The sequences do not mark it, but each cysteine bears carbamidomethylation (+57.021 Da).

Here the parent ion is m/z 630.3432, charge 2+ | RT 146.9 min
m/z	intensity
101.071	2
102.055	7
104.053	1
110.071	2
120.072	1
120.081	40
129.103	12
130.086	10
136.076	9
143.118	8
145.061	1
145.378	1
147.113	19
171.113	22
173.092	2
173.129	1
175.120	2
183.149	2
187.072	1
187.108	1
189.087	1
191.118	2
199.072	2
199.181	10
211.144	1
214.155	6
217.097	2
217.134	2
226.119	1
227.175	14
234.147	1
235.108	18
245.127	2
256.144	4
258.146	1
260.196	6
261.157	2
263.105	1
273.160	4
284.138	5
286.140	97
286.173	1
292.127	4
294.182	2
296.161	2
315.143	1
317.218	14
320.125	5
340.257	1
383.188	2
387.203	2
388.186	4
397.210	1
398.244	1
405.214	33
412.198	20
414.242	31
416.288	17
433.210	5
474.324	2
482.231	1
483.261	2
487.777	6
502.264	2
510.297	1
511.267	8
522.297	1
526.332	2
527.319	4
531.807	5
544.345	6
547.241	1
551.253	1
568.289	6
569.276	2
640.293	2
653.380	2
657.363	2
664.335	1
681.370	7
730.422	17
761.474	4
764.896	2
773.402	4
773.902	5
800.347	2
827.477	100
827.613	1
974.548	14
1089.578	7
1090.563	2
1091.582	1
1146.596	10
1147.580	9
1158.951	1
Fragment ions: 147.113 = y1; 260.196 = y2; 317.218 = y3; 416.288 = y4; 544.345 = y5; 730.422 = y6; 827.477 = y7; 414.242 = y7^2+; 974.548 = y8; 487.777 = y8^2+; 1089.578 = y9; 1146.596 = y10; 171.113 = b2; 286.140 = b3; 433.210 = b4; 129.103 = y1-H2O; 130.086 = y1-NH3; 527.319 = y5-NH3; 143.118 = a2; 258.146 = a3; 405.214 = a4; 217.134 = int(FP-CO); 235.108 = int(DF-CO); 245.127 = int(FP); 256.144 = int(PW-CO); 263.105 = int(DF); 284.138 = int(PW); 315.143 = int(WQ); 320.125 = int(GDF); 412.198 = int(PWQ); 511.267 = int(PWQV); 568.289 = int(PWQVG); 681.370 = int(PWQVGI); 101.071 = immonium Q; 120.081 = immonium F
First choice: LGDFPWQVGIK - high, 99%
Explained intensity: 78%
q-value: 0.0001
Measured neutral mass: 1258.672 Da

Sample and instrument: The sample was taken from Macaca mulatta. Sample details: material: cerebrospinal fluid. Digestion of the proteins employed trypsin. Spectra were acquired by HCD fragmentation; the instrument was Q Exactive.